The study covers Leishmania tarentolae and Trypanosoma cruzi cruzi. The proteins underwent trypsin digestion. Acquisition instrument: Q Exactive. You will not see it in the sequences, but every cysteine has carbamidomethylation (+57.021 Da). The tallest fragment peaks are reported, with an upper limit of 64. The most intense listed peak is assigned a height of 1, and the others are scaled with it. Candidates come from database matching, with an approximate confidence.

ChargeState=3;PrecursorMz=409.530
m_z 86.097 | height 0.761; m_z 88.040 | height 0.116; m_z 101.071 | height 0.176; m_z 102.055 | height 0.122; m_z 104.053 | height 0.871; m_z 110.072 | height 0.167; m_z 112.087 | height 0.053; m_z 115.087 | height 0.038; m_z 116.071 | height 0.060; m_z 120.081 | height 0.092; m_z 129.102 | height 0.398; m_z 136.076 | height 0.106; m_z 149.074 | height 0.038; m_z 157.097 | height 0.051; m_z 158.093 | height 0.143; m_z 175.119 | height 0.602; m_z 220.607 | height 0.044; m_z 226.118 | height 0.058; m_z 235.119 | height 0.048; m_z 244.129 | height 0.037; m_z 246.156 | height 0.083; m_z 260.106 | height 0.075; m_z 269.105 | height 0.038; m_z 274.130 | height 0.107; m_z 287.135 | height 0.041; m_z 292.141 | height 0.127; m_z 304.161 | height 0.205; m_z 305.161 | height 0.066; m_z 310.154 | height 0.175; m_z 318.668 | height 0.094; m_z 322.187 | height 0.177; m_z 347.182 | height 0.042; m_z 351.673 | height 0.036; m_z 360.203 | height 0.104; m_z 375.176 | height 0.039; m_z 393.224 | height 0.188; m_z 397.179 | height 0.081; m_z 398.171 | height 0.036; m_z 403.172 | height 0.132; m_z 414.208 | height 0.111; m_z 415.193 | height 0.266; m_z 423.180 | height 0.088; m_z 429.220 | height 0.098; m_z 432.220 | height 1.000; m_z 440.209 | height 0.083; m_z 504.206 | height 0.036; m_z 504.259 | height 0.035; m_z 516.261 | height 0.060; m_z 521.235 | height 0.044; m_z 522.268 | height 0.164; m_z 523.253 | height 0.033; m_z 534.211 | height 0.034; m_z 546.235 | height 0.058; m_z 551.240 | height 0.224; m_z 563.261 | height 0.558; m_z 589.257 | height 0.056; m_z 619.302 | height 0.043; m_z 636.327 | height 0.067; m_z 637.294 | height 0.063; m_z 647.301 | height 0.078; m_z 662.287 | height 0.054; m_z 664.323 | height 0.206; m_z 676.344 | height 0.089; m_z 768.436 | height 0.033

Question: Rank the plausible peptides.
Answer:
* GPHMQLMQER (confidence 0.99)

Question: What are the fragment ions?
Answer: y3 (432.220); immonium M (104.053); immonium L/I (86.097); y1 (175.119); y4 (563.261); y3-NH3 (415.193); b5 (551.240); b6 (664.323); y2 (304.161); immonium Q (101.071); immonium H (110.072); y1-NH3 (158.093); b3 (292.141); immonium E (102.055); y3-H2O (414.208); b3-H2O (274.130); y5 (676.344); b4 (423.180); b6-NH3 (647.301); internal MQ (260.106); a6 (636.327); y4-NH3 (546.235); immonium R-NH3 (112.087); internal PH (235.119); y2-NH3 (287.135); internal HM (269.105); b5-NH3 (534.211)
Looks chimeric with: DKYNADEAFR (3+), giving b2 (244.129); y2 (322.187); y3 (393.224); b4 (521.235); y4 (522.268); y5 (637.294)